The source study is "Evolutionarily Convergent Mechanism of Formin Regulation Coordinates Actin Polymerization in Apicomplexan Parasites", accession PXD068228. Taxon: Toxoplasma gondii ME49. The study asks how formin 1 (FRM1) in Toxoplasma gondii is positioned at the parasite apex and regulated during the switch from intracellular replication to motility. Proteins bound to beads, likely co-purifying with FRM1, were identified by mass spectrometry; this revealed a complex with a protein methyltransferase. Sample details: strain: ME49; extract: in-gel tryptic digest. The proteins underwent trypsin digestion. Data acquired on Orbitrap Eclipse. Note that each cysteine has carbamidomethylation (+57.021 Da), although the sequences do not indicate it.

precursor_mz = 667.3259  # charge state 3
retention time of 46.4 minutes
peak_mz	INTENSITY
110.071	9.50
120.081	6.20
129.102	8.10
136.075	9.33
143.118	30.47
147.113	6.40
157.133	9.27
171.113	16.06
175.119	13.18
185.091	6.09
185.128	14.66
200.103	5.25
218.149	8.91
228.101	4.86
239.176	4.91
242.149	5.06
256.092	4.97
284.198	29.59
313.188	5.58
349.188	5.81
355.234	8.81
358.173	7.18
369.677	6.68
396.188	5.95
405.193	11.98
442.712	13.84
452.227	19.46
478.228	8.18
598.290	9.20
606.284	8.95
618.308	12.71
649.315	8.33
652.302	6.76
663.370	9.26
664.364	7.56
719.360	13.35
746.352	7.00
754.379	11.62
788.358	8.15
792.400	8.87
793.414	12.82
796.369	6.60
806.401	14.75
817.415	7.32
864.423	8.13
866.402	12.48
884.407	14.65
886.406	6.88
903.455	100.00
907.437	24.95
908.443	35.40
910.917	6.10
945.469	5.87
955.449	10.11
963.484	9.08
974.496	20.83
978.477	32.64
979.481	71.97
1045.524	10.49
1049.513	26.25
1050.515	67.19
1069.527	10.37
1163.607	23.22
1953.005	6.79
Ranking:
* QGSPVEASAGAAAPSLQESSR, very high, 99%
Modified residues: none
Precursor error: -2.4 ppm
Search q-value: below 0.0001
Protein: AP2 domain transcription factor AP2XI-2 (AP2XI2, A0A125YJB8)
Organism: Toxoplasma gondii
Measured neutral mass: 1998.956 Da
Order taken from the database: Q1-S3, P4-E6, A7-G10
Peak assignments: 175.12 y1 | 349.19 y3 | 478.23 y4 | 606.28 y5 | 719.36 y6 | 806.40 y7 | 903.46 y8 | 452.23 y8++ | 974.50 y9 | 1045.52 y10 | 864.42 y18++ | 598.29 b6 | 884.41 b10 | 955.45 b11 | 256.09 b3-NH3 | 652.30 b7-NH3 | 866.40 b10-H2O | 200.10 internal AGA